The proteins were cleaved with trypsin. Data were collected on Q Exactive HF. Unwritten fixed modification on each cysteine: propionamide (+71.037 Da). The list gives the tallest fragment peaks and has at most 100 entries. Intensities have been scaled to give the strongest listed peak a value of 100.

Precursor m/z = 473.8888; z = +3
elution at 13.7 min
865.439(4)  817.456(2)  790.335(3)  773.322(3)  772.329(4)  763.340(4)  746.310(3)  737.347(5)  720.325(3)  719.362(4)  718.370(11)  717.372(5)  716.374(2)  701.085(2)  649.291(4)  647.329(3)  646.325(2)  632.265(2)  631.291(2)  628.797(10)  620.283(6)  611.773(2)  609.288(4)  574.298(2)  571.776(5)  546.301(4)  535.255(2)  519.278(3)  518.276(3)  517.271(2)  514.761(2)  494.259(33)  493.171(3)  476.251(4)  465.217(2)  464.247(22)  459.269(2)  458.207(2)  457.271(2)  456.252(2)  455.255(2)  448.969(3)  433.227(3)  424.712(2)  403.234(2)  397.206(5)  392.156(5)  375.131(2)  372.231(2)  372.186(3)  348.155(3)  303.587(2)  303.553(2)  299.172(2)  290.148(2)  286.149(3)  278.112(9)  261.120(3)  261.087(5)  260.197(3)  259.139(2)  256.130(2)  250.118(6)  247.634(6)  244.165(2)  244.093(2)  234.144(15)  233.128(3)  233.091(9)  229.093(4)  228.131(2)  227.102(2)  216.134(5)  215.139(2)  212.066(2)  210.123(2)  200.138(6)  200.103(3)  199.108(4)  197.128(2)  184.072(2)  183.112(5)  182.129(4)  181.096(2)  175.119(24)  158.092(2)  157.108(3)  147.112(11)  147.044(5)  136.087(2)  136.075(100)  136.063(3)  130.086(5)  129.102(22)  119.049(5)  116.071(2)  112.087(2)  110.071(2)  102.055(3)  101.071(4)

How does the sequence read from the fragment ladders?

Neutral precursor mass: 1418.645 Da, from m/z 473.8888 at charge 3+.

The y series is read from the C-terminus and starts from water plus a proton (19.018):
y1 147.112: +128.094 = K
y2 234.144: +87.032 = S
y3 397.206: +163.062 = Y
y4 494.259: +97.053 = P
y5 609.288: +115.029 = D
y6 737.347: +128.059 = Q
y7 865.439: +128.092 = K
MH+ - last y ion: 554.21 = a gap of unknown composition

b fragments, read from the N-terminus, starting with one proton (1.007):
b2 278.112: +277.105 = a gap that fits N + Y (order open)
b3 392.156: +114.044 = N

From b 392.156, y 865.439 and the neutral mass: 163.06 = Y

The steps fix [277.105 Da]NYKQDPYSK, where a mass stands for residues that they leave open.

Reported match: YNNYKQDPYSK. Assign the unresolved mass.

YN accounts for the 277.105 gap (calc. 277.106).
Its calculated mass is 1418.647 Da, and the precursor gives 1418.645.

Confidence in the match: confident, 99%
Annotated peaks:
imm Y	136.075
y4	494.259
y1-H2O	129.102
y2	234.144
y1	147.112
y10 2+	628.797
b2	278.112
y10-NH3 2+	620.283
a2	250.118
y4 2+	247.634
y1-NH3	130.086
y9 2+	571.776
y6	737.347
b3	392.156
y2-H2O	216.134
b2-NH3	261.087
y3	397.206
y7	865.439
int NN	229.093
imm Q	101.071
y5	609.288
y3 2+	199.108
y4-H2O	476.251
y7 2+	433.227
y6-NH3	720.325
int PY-CO	233.128
int PYS	348.155
int PY	261.120
int KQD	372.186
int QD	244.093
b3-NH3	375.131
y7-NH3 2+	424.712